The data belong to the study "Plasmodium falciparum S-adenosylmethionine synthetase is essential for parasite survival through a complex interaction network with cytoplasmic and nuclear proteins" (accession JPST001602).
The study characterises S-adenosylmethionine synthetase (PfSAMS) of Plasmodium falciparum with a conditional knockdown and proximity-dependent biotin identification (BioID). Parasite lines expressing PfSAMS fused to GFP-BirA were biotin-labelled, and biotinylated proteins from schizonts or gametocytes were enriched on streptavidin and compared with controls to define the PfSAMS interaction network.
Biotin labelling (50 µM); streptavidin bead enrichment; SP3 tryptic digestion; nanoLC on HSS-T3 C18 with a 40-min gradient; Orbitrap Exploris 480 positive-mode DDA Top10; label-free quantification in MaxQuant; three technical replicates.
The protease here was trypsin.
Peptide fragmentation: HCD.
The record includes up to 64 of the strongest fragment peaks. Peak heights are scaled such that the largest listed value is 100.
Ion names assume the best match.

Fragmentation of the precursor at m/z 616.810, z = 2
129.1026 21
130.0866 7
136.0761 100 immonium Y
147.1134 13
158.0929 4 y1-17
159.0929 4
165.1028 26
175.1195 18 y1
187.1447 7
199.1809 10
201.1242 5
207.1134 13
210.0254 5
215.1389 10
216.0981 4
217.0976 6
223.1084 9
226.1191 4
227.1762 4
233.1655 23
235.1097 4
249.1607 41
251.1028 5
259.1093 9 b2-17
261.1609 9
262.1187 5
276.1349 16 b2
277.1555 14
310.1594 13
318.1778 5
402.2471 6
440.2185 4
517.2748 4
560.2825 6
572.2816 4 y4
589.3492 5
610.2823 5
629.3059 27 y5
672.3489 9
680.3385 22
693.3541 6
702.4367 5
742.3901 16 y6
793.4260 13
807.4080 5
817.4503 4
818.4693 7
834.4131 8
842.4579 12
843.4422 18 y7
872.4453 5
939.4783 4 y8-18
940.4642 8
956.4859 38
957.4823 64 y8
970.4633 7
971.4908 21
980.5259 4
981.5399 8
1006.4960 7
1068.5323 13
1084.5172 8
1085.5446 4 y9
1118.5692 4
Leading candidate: FQNTLGSYFR [0.99]
Mods: none
Elemental formula: C57H81N15O16
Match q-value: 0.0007
Residues the ladder does not order: S7-F9